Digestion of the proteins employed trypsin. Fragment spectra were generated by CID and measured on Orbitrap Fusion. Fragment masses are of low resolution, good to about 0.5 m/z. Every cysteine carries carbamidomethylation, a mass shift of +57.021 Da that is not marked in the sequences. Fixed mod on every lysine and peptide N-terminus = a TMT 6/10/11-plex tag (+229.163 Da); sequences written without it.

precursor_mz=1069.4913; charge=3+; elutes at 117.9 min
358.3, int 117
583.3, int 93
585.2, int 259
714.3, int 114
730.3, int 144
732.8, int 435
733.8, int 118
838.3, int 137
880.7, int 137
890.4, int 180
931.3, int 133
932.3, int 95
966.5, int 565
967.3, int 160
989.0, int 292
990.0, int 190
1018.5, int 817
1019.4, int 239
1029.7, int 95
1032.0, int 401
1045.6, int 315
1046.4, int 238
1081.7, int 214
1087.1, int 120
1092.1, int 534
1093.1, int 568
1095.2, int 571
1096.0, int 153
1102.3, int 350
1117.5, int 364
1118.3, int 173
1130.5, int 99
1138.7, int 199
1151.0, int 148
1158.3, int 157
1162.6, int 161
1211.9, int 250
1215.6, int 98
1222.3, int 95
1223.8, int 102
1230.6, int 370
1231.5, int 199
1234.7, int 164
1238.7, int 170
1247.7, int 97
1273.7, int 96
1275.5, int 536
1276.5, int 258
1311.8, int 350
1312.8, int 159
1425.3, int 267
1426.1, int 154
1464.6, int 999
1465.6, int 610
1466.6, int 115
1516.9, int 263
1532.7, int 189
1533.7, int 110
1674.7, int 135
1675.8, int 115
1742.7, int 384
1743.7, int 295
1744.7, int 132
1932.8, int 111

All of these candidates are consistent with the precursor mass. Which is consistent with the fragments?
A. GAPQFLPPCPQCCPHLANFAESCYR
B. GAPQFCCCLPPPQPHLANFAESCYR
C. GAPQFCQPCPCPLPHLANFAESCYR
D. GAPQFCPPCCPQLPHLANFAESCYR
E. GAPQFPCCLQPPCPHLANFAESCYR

C; GAPQFCQPCPCPLPHLANFAESCYR. Matched b and y ions by option: 20 for A, 21 for B, 28 for C, 21 for D and 20 for E.

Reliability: secure
Explained peaks:
358.3 b2
583.3 b4
585.2 y4
714.3 y5
730.3 b5 or y18³⁺
732.8 y12²⁺
838.3 y14²⁺
890.4 b6
932.3 y7
966.5 y16²⁺
989.0 b15²⁺
1018.5 b7
1019.4 b7 iso1
1045.6 b16²⁺
1046.4 y8
1095.2 y18²⁺
1117.5 y9
1118.3 y9 iso1
1211.9 b19²⁺
1230.6 y10
1231.5 y10 iso1
1275.5 b9
1276.5 b9 iso1
1311.8 b21²⁺
1425.3 y23²⁺
1464.6 y12
1465.6 y12 iso1
1516.9 b24²⁺
1532.7 b11
1533.7 b11 iso1
1674.7 y14
1675.8 y14 iso1
1742.7 b13
1743.7 b13 iso1